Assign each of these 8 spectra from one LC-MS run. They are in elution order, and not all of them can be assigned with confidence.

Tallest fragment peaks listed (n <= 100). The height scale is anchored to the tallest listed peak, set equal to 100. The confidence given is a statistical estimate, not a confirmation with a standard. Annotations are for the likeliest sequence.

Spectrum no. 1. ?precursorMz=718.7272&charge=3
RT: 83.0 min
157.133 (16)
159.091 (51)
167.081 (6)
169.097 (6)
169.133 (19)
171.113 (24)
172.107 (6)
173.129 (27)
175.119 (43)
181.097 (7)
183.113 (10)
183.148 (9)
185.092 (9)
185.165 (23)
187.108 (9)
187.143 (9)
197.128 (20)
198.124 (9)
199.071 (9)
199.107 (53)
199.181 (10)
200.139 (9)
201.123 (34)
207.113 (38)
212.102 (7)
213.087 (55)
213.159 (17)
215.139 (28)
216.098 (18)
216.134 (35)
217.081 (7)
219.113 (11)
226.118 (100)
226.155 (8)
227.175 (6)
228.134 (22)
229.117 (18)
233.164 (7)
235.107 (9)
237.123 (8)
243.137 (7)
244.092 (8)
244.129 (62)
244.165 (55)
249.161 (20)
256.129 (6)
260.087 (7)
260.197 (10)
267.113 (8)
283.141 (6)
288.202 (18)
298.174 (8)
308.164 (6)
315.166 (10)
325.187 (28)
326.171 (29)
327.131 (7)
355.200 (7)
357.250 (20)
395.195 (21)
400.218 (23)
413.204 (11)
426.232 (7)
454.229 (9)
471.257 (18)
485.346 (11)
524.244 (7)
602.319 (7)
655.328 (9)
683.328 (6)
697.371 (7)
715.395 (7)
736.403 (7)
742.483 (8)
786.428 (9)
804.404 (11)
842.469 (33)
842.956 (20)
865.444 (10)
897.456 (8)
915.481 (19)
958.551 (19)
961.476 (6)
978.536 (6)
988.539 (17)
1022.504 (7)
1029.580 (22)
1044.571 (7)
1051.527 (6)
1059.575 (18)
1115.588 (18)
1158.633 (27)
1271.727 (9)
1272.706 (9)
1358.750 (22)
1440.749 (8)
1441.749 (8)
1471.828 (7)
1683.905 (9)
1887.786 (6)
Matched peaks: a(2) at 216.134, b(2)-18 at 226.118, y(2)-18 at 226.155, int. VGA at 228.134, b(2) at 244.129, y(2) at 244.165, int. SVGA at 315.166, b(3)-18 at 325.187, int. PDL at 326.171, y(3) at 357.250, b(4) at 400.218, int. PDLS at 413.204, b(5) at 471.257, y(4) at 485.346, int. PDLSLE at 655.328, b(7) at 683.328, y(7) at 742.483, y(16)^2+ at 842.469, b(9)-18 at 865.444, y(9) at 958.551, b(10)-18 at 978.536, y(10) at 1029.580, y(11) at 1158.633, y(12) at 1271.727, y(13) at 1358.750, y(14) at 1471.828, y(16) at 1683.905
Potential peptides:
#1 [+57.0215]-VSVGAPDLSLEASEGSIKLPK (likely)
Precursor neutral mass: 2153.160 Da

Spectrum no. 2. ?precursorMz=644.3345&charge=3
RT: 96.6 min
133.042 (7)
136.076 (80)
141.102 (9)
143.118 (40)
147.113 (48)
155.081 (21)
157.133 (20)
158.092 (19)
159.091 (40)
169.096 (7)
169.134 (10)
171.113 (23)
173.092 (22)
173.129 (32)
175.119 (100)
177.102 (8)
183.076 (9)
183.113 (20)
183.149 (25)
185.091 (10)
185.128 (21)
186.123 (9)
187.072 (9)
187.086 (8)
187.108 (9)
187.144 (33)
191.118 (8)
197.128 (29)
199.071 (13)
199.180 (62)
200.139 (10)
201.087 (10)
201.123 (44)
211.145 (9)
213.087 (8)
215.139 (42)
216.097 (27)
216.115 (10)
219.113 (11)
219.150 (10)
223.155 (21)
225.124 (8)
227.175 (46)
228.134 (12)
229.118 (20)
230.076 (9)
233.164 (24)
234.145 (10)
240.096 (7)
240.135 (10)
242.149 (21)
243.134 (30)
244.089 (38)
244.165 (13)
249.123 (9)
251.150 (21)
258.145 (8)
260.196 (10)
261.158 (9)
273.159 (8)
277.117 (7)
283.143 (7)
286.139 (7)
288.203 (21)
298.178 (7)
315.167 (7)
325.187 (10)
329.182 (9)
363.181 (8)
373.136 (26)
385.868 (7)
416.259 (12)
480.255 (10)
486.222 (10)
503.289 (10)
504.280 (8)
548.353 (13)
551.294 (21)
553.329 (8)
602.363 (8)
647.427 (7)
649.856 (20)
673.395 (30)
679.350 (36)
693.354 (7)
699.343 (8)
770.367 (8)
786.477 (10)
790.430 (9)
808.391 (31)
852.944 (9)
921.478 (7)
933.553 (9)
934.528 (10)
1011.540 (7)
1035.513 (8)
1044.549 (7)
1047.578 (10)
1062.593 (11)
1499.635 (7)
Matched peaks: imm. Y at 136.076, y(1)-17 at 158.092, y(1) at 175.119, a(2) at 216.097, b(2) at 244.089, int. PLN at 325.187, b(3) at 373.136, y(4) at 480.255, b(4) at 486.222, y(5) at 551.294, y(6) at 679.350, y(7) at 808.391, y(8) at 921.478, y(9) at 1035.513
Potential peptides:
#1 [+57.0215]-GEELLSPLNLEQAAYAR (likely)
Precursor neutral mass: 1929.982 Da

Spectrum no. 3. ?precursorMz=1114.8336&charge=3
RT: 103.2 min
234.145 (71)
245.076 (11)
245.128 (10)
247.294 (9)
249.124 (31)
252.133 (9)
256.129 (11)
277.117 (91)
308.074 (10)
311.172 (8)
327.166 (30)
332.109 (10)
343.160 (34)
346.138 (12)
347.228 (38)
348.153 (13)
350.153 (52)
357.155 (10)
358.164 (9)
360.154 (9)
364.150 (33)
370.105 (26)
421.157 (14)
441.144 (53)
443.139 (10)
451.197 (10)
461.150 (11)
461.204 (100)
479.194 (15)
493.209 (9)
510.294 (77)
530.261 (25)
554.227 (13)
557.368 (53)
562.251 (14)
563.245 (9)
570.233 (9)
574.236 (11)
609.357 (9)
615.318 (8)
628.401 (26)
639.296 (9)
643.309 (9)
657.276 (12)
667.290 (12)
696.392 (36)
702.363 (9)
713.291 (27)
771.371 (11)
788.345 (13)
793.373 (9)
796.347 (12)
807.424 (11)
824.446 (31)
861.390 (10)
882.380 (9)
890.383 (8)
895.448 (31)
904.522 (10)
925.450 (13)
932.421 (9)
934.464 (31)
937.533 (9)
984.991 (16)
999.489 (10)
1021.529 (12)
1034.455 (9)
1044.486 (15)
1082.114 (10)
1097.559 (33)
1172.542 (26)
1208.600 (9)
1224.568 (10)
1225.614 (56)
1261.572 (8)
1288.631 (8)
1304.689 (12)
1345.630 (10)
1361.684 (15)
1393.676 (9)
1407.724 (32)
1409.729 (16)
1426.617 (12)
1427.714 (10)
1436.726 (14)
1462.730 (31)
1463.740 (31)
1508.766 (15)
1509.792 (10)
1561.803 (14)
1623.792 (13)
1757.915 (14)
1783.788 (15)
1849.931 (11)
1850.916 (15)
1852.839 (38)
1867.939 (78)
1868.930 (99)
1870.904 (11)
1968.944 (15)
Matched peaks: none
Potential peptides: unknown
Precursor neutral mass: 3341.479 Da

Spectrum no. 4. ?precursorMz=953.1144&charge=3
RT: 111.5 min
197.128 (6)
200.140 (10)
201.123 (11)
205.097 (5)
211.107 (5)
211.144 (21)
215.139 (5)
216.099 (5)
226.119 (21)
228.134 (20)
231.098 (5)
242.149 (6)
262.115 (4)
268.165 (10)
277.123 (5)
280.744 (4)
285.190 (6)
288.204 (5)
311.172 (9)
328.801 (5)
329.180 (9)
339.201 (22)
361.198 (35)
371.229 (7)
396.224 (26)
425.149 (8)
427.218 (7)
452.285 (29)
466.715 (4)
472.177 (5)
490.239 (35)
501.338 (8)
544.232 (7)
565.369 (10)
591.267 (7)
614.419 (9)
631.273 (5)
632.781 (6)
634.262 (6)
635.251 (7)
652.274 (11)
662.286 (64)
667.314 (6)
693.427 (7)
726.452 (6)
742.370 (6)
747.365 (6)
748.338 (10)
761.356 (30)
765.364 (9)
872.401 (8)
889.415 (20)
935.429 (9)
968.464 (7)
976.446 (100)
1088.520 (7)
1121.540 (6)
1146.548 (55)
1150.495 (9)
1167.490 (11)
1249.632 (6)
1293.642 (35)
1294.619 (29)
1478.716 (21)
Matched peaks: int. IT-18 at 197.128, a(2) at 200.140, int. VT at 201.123, int. FG at 205.097, b(2)-17 at 211.107, int. PL at 211.144, int. IT at 215.139, int. SQ at 216.099, b(2) at 228.134, int. TE at 231.098, int. PLG at 268.165, b(3)-18 at 311.172, b(3) at 329.180, y(2) at 361.198, int. PLGQ at 396.224, int. TC[+57.0215]Y at 425.149, b(4)-17 at 472.177, y(3) at 490.239, b(5)-18 at 634.262, b(5)-17 at 635.251, b(5) at 652.274, y(5) at 662.286, b(6)-17 at 748.338, y(6) at 761.356, b(6) at 765.364, y(7) at 889.415, y(8) at 976.446, y(10) at 1146.548, b(10) at 1167.490, y(13) at 1478.716
Potential peptides:
#1 QVTC[+57.0215]YITEGDPLGQFGISQVGDEWR isolated at M+2 (confident)
Mods: carbamidomethylation on C4
From protein: Protocadherin Fat 2 (FAT2, Q9NYQ8)
Precursor neutral mass: 2856.321 Da (M+2 peak)
Residues whose order the peaks leave open: Q1-V2, C4-Y5, T7-D10, P11-L12, G13-F15, G16-I17, G21-D22, W24-R25

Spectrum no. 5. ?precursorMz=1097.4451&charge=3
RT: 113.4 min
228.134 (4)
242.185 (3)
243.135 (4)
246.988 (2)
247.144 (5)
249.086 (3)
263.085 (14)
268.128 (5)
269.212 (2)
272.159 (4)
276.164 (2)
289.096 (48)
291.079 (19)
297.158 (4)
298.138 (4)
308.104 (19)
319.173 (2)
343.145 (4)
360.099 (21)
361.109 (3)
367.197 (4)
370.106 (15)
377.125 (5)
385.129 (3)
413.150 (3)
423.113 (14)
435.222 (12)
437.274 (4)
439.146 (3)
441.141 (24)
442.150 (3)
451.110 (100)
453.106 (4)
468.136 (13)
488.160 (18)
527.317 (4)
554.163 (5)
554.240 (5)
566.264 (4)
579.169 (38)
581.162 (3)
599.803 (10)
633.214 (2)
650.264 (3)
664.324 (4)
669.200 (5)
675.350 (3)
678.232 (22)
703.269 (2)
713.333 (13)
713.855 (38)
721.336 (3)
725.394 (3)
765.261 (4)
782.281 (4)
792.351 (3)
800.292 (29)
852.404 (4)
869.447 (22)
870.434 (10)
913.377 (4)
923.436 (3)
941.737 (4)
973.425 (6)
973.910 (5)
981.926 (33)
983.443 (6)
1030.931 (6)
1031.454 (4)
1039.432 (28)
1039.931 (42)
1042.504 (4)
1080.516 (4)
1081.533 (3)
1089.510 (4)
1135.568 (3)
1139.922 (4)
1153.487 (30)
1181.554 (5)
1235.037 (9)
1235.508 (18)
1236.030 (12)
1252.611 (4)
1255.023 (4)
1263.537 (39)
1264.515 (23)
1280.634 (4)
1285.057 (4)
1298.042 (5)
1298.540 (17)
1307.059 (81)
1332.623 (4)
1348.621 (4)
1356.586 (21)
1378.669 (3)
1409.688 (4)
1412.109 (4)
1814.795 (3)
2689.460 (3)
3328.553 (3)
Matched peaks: int. Q[-17.0265]VS at 298.138, b(2) at 308.104, y(6)^2+ at 435.222, b(3) at 468.136, y(4) at 566.264, b(4) at 579.169, y(9)^2+ at 599.803, y(10)^2+ at 664.324, b(5) at 678.232, y(5) at 713.333, y(11)^2+ at 713.855, b(6) at 765.261, y(6)-17 at 852.404, y(6) at 869.447, y(23)^3+ at 941.737, y(15)-17^2+ at 973.425, y(15)^2+ at 981.926, y(16)-17^2+ at 1030.931, y(16)^2+ at 1039.432, y(16)^2+ isotope at 1039.931, y(8)-17 at 1080.516, y(18)^2+ at 1153.487, y(9)-17 at 1181.554, y(19)^2+ at 1235.037, y(20)-17^2+ at 1255.023, y(20)^2+ at 1263.537, y(21)-18^2+ at 1298.042, y(21)-17^2+ at 1298.540, y(21)^2+ at 1307.059, y(22)^2+ at 1356.586, y(11)-17 at 1409.688, y(23)^2+ at 1412.109
Potential peptides:
#1 C[+57.0215]FC[+57.0215]Q[-17.0265]VSGYLDDC[+57.0215]TC[+57.0215]DVETIDRFNNYR (likely)
Precursor neutral mass: 3289.313 Da

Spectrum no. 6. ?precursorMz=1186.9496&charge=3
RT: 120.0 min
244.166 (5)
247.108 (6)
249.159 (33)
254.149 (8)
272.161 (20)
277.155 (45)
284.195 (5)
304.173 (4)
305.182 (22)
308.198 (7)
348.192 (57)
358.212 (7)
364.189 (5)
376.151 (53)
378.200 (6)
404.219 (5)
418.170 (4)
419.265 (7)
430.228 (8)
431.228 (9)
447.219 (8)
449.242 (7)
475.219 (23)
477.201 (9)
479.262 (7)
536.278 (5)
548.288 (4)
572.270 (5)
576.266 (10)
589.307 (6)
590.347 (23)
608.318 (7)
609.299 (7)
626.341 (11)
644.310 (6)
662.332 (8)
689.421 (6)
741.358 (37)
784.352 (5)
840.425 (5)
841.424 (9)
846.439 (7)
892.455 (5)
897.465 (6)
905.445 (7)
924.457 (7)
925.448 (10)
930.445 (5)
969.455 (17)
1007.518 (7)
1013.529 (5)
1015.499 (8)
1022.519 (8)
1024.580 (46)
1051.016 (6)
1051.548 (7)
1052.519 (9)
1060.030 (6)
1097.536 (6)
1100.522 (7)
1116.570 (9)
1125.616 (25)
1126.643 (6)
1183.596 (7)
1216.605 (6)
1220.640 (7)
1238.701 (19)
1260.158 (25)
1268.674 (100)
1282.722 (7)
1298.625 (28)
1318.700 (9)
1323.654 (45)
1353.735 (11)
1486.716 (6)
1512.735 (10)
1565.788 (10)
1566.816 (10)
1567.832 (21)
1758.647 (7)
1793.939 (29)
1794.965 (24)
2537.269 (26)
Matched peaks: a(2) at 249.159, int. AVT-18 at 254.149, int. AVT at 272.161, b(2) at 277.155, int. LAV at 284.195, y(3) at 305.182, int. PPL at 308.198, b(3) at 348.192, int. PDY at 376.151, int. PDYV at 475.219, int. TPDY at 477.201, int. PPLGN at 479.262, int. PHTVT at 536.278, int. PDYVP at 572.270, y(6) at 590.347, y(7) at 689.421, b(8)-18 at 905.445, b(9) at 1022.519, y(10) at 1024.580, y(11) at 1125.616, y(12) at 1238.701, y(24)-17^2+ at 1260.158, y(24)^2+ at 1268.674, y(13) at 1353.735
Potential peptides:
#1 YLAVTPDYVPPLGNFDVETLDITPHTVTAISAK isolated at M+1 (likely)
#2 YLAVTPDYVPPLGN[+0.9840]FDVETLDITPHTVTAISAK (unlikely)
A deamidated peptide is hard to tell from a heavier isotope of the unmodified one.
From protein: Fanconi anemia group D2 protein (FANCD2, Q9BXW9)
Precursor neutral mass: 3557.827 Da (M+1 peak)

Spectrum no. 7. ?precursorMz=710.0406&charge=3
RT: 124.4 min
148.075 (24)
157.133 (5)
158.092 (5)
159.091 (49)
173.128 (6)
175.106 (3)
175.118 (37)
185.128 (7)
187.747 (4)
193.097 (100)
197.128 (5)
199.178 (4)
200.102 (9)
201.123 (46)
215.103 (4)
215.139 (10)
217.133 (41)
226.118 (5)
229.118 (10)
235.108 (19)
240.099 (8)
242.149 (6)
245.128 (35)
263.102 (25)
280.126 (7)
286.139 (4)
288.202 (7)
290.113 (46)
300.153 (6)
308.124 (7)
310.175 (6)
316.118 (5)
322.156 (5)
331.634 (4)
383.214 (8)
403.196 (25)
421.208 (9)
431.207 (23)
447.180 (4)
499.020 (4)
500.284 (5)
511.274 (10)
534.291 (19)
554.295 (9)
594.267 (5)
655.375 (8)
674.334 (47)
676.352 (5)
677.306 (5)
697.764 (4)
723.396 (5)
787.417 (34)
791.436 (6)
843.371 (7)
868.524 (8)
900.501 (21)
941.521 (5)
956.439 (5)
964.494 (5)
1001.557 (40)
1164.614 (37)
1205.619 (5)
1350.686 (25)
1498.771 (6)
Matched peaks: y(1)-17 at 158.092, imm. W at 159.091, int. SL-28 at 173.128, y(1) at 175.118, a(1) at 193.097, int. TL-18 at 197.128, int. QA at 200.102, int. SL at 201.123, int. TL at 215.139, int. PF-28 at 217.133, int. PF at 245.128, a(2) at 280.126, b(2)-18 at 290.113, b(2) at 308.124, y(3) at 383.214, b(3)-18 at 403.196, b(3) at 421.208, int. PFW at 431.207, y(4) at 511.274, b(4) at 534.291, int. PFWY at 594.267, y(5) at 674.334, y(6) at 787.417, y(7) at 900.501, b(7) at 964.494, y(8) at 1001.557, y(9) at 1164.614, y(10) at 1350.686
Potential peptides:
#1 [+57.0215]-YSLLPFWYTLLYQAHR (likely)
Precursor neutral mass: 2127.100 Da

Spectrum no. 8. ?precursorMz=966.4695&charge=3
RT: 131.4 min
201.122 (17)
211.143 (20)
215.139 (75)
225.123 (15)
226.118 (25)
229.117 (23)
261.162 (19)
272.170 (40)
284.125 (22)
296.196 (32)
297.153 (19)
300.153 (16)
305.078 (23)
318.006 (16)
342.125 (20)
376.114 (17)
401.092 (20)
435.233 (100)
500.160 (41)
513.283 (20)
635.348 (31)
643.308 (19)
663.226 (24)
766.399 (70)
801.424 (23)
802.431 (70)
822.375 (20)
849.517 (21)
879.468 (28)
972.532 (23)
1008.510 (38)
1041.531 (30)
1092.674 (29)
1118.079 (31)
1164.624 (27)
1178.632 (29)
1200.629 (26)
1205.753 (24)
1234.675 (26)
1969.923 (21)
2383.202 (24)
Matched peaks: int. PVV at 296.196, b(3) at 401.092, y(3) at 435.233, b(4) at 500.160, y(5) at 635.348, b(5) at 663.226, y(6) at 766.399, y(7) at 879.468, y(8) at 1008.510, y(19)^2+ at 1118.079, y(10) at 1164.624
Potential peptides:
#1 C[+39.9949]C[+57.0215]PVYFELRPVVETGVELMSLPYR (possible)
Precursor neutral mass: 2896.387 Da

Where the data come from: The sample was prepared from Homo sapiens. Cells lysed in urea/thiourea/CHAPS buffer, proteins stacked in acrylamide gel, in-gel trypsin digestion; label-free LC-MS on Ultimate 3000 RSLC with 2 h gradient and Q Exactive Plus, data-dependent top10; MaxQuant LFQ. Digest: trypsin. Dissociation method: HCD.